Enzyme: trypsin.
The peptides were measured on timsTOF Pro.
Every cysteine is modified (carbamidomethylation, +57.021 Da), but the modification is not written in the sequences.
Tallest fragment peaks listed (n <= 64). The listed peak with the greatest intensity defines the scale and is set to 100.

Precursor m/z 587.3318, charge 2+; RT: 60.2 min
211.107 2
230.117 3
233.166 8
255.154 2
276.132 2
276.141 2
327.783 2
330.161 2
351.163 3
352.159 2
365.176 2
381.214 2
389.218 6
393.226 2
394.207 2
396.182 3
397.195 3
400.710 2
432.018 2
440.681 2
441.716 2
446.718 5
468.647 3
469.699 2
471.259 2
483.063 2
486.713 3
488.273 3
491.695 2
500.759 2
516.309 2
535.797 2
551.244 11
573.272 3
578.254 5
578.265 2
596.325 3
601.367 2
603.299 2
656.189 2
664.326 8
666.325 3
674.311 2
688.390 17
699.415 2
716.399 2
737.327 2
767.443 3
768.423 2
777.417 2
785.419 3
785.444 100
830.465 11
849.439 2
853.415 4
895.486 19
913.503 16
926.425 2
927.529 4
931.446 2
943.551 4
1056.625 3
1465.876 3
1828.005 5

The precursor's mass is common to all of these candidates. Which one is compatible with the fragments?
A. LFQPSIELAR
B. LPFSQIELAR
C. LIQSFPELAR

A (LFQPSIELAR). Matched b and y fragment ions: 7 for A, 2 for B and 1 for C.

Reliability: 99%
Explained peaks: y7 = 785.444, y8-H2O = 895.486, y6 = 688.390, y8 = 913.503, a2 = 233.166, b3 = 389.218, y4 = 488.273, y7-H2O = 767.443, internal FQ = 276.132, y7++ = 393.226, y5 = 601.367, y4-NH3 = 471.259, y7-NH3 = 768.423, internal SIE = 330.161